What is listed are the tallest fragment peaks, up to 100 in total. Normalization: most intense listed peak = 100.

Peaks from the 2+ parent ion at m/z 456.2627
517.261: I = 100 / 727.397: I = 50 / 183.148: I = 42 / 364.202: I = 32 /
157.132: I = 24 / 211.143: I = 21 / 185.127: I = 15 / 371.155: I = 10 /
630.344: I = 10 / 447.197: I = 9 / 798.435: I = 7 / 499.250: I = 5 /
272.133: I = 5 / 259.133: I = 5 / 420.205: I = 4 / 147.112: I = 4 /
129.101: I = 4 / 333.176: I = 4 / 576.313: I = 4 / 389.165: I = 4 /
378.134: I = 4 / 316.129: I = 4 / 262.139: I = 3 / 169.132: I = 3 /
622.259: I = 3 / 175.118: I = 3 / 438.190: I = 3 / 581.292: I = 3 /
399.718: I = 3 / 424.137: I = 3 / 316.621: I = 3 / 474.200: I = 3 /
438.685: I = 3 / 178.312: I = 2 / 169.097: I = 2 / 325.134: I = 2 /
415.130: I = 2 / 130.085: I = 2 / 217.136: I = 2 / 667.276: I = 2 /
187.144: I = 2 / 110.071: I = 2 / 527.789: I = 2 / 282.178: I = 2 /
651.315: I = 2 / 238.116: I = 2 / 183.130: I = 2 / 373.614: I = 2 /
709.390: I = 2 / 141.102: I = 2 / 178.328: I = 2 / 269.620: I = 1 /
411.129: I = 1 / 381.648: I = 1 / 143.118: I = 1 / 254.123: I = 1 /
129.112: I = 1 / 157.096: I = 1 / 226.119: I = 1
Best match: IAPLPSADK [0.99]
Modifications: none; Calculated mass: 910.5124 Da; Backbone bonds with an ion: 8 of 8; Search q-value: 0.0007; Stretches of unproven order: none
Assignments:
147.11 y1
262.14 y2
333.18 y3
420.21 y4
517.26 y5
259.13 y5++
630.34 y6
727.40 y7
364.20 y7++
798.44 y8
399.72 y8++
185.13 b2
282.18 b3
129.10 y1-H2O
130.09 y1-NH3
499.25 y5-H2O
709.39 y7-H2O
157.13 a2
141.10 int(AP-CO)
169.10 int(AP)
183.15 int(PL-CO)
211.14 int(PL)
371.16 int(PSAD)
581.29 int(PLPSAD)

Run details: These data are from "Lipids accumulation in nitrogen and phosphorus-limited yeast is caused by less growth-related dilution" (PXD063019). The study's record names Yarrowia lipolytica and Rhodotorula toruloides. Sample details: strain: IFO0880; material: cells; method: label-free data-dependent acquisition, Orbitrap Fusion Lumos. The digesting enzyme was trypsin. Method used for fragmentation: HCD.